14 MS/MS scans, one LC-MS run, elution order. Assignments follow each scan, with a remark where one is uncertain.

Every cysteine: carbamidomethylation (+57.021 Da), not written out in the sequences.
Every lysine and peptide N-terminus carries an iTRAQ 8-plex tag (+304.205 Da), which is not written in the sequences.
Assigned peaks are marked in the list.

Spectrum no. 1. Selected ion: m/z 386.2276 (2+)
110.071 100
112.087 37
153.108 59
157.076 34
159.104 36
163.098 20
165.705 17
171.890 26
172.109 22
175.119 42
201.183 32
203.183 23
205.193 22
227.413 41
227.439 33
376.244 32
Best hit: unknown

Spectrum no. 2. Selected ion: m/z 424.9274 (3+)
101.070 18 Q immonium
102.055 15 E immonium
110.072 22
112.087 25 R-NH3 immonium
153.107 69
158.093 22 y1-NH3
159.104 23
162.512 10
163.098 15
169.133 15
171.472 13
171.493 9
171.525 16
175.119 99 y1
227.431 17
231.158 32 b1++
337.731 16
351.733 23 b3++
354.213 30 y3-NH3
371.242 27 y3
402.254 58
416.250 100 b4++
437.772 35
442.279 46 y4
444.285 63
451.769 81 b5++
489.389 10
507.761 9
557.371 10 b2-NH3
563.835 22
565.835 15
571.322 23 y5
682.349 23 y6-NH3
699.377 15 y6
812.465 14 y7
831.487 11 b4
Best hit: RLQEAPVR
Posterior probability: 0.95
Bonds covered: 6 of 7
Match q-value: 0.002
Organism: Capra hircus

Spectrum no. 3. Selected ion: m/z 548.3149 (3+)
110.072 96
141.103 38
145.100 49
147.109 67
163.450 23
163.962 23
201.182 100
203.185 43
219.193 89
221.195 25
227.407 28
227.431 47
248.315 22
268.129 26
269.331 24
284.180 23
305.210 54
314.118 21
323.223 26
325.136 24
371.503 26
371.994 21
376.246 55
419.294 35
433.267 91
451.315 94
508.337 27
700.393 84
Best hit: no confident match

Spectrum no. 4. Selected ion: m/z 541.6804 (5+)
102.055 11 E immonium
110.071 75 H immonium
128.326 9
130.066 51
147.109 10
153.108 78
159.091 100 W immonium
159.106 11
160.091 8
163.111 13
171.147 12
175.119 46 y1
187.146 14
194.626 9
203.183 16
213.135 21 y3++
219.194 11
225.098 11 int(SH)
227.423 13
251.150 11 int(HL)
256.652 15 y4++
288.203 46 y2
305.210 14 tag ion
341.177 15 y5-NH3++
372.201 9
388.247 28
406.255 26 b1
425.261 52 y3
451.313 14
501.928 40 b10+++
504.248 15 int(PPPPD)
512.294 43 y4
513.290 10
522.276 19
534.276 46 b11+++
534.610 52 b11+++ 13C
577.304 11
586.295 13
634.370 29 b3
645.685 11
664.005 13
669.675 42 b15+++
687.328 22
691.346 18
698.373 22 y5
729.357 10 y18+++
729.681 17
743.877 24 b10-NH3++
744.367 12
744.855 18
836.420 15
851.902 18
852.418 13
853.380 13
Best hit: TLDSDEERPRPPPPDWSHLR
Posterior probability: 0.98
Bonds covered: 10 of 19
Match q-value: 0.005

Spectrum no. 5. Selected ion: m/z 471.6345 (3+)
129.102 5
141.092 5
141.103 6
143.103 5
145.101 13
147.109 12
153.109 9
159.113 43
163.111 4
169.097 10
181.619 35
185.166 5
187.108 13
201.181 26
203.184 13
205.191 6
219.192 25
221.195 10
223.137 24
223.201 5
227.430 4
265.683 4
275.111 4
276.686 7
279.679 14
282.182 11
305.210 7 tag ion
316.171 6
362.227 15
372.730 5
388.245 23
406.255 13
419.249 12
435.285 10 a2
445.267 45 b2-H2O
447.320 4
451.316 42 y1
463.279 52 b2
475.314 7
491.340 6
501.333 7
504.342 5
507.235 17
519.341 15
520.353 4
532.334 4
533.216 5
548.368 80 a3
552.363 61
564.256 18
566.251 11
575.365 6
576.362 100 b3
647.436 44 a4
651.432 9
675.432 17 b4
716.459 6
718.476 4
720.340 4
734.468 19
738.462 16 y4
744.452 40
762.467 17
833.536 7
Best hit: GTLVTVSK
Posterior probability: 0.70
Other contenders: something else - 0.30

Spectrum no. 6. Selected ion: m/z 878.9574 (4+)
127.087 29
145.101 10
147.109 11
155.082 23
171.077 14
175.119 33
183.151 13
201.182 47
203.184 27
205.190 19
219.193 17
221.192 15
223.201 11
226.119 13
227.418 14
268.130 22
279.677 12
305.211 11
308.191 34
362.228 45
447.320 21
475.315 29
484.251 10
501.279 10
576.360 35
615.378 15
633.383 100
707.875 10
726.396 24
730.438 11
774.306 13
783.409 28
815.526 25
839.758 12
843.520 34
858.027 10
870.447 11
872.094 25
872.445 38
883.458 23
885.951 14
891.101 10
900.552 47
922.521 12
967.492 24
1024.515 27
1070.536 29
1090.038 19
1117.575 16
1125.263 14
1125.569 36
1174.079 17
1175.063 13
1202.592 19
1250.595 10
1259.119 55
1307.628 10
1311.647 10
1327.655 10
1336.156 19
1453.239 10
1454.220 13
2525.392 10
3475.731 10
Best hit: unidentified

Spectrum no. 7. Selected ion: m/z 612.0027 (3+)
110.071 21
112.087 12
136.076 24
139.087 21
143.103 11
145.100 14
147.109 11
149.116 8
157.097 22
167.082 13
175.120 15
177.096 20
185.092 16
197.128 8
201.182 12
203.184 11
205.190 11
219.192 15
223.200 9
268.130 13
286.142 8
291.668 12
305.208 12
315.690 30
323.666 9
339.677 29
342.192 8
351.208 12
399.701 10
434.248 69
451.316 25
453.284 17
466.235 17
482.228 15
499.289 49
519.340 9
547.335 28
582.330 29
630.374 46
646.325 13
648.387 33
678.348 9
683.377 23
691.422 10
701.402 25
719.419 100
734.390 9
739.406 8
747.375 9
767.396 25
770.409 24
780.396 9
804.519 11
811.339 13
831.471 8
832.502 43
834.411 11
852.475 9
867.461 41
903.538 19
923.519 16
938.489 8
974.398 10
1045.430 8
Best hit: unassigned

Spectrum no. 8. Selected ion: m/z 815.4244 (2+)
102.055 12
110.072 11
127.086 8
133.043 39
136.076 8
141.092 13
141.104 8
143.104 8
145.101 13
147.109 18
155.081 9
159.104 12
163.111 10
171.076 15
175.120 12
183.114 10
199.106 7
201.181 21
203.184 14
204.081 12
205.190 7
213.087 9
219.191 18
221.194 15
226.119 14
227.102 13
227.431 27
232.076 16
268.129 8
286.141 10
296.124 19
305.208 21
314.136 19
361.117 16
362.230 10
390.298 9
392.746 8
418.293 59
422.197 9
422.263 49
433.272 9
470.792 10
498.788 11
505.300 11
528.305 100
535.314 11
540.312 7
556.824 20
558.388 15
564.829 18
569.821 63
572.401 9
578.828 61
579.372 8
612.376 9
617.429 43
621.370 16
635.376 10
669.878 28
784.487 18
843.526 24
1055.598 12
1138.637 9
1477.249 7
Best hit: unknown

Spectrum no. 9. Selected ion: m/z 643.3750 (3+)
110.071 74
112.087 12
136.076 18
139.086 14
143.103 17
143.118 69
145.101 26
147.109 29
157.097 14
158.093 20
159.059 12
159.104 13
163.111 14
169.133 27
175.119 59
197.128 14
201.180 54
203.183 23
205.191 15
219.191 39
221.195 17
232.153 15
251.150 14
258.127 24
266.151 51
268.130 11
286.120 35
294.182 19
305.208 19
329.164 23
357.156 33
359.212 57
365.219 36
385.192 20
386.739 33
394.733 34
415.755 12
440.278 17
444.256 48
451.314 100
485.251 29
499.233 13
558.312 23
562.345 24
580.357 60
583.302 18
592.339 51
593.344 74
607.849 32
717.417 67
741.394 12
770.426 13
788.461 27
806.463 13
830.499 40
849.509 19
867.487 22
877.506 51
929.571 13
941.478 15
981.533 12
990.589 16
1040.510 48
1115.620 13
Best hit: unassigned

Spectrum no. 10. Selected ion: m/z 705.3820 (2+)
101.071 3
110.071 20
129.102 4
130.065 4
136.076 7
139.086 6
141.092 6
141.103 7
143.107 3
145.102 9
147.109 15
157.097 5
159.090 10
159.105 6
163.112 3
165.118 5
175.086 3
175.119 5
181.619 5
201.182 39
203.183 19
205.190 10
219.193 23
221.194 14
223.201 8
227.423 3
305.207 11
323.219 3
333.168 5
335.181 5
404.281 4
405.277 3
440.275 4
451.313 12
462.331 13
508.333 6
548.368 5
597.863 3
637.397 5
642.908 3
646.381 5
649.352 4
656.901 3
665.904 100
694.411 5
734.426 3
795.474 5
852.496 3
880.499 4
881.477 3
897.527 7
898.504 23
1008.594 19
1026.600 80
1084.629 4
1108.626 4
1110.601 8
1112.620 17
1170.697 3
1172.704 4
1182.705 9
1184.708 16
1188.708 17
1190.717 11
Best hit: no peptide assigned

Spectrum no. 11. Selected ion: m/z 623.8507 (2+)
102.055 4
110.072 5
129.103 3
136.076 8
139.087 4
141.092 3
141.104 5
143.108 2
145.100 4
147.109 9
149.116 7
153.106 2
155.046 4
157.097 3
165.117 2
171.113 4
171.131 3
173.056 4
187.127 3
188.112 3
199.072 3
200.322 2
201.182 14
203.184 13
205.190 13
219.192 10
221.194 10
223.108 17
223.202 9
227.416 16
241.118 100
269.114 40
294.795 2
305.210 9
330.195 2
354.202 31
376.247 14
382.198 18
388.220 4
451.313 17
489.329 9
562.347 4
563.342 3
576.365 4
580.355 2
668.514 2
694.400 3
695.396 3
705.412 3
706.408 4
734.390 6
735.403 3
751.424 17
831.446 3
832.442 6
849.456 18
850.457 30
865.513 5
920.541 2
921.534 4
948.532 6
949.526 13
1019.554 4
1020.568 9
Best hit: none found

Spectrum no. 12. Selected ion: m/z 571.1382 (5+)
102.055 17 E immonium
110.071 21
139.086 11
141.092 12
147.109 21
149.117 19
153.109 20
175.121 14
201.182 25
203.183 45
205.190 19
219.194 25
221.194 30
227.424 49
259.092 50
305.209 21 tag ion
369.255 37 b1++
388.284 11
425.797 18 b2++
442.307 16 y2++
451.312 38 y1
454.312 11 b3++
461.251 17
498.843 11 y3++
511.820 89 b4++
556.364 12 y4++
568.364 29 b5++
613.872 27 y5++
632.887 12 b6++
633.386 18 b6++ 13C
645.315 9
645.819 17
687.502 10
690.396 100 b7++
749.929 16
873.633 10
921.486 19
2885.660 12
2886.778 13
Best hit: KLGDLEDFVDDLKK
Posterior probability: 0.99
Bonds covered: 12 of 13
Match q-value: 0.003

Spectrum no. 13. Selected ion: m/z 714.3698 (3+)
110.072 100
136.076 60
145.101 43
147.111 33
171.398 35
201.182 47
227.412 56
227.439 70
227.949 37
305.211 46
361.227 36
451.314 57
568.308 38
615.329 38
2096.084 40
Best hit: no peptide assigned

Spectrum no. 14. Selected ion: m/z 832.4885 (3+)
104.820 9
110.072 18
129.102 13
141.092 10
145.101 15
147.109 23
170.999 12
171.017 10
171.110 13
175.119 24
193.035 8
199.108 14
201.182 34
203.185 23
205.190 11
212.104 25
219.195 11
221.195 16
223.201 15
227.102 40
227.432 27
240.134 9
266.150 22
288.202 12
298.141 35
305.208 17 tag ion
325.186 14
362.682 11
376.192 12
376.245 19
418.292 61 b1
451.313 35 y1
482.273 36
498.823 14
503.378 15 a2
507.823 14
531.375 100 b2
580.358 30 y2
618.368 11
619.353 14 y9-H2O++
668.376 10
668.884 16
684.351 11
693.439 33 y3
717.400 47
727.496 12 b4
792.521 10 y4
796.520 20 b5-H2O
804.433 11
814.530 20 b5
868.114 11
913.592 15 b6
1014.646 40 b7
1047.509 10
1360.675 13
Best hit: LLPVSVTPEAFSGTVIEK
Posterior probability: 0.99
Bonds covered: 10 of 17
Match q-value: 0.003

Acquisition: The material is from Capra hircus. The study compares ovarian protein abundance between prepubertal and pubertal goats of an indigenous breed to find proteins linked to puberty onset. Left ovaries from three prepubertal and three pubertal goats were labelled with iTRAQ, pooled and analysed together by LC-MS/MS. Recorded for this sample: strain: Anhui white goat; material: ovary; itraq mix: prepubertal and pubertal ovaries. Proteins were cut into peptides with trypsin. The data come from Q Exactive HF.